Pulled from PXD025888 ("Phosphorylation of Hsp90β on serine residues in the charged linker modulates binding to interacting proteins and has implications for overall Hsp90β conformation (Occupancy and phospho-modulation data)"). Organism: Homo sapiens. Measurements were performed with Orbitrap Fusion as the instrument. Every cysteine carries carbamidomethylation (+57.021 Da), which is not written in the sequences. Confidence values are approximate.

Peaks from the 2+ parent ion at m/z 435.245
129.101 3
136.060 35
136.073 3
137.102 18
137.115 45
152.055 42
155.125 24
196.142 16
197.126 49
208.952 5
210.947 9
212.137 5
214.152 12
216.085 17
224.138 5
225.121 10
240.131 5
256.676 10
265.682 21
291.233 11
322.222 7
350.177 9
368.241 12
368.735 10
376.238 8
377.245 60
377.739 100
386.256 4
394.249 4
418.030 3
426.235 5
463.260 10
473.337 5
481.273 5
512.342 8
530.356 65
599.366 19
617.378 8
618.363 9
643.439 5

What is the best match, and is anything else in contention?
QLGS(ph)LK(+8)K(+8)
Match confidence: 0.99

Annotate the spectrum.
137.115  y1-18
155.125  y1
214.152  a2
224.138  b2-18
225.121  b2-17
265.682  y5-98^2+
291.233  y2
322.222  y6-98^2+
386.256  prec-98^2+
426.235  prec-18^2+
473.337  y4-98
481.273  b5-98
530.356  y5-98
617.378  b6-98
643.439  y6-98